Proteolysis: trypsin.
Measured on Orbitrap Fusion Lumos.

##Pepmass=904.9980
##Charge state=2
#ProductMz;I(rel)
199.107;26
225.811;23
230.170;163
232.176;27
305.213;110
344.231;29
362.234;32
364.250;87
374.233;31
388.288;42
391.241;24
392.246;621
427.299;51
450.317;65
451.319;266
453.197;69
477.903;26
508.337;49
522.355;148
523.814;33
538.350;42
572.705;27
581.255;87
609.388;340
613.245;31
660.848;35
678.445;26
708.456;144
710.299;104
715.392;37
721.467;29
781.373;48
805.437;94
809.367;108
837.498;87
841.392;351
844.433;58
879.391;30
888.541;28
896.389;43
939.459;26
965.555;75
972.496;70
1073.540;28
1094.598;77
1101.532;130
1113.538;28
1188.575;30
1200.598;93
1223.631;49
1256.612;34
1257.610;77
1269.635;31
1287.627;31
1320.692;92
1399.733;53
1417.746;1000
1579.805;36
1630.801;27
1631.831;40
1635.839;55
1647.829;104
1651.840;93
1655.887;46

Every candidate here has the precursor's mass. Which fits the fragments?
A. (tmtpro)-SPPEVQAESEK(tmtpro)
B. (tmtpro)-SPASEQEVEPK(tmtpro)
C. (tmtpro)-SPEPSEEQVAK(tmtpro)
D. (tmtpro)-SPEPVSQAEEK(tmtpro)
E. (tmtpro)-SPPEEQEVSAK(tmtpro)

Candidate E. Matched b and y ions stand at 8 for A, 5 for B, 10 for C, 7 for D and 18 for E.

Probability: 0.99
What each peak is: 451.319 (y1) | 522.355 (y2) | 609.388 (y3) | 708.456 (y4) | 837.498 (y5) | 965.555 (y6) | 1094.598 (y7) | 1223.631 (y8) | 1320.692 (y9) | 660.848 (y9++) | 1417.746 (y10) | 392.246 (b1) | 715.392 (b4) | 844.433 (b5) | 972.496 (b6) | 1101.532 (b7) | 1200.598 (b8) | 1287.627 (b9) | 1399.733 (y10-H2O) | 1269.635 (b9-H2O) | 364.250 (a1) | 1073.540 (a7) | 453.197 (internal PPEE) | 581.255 (internal PPEEQ) | 613.245 (internal PEEQE) | 710.299 (internal PPEEQE) | 305.213 (intact tag)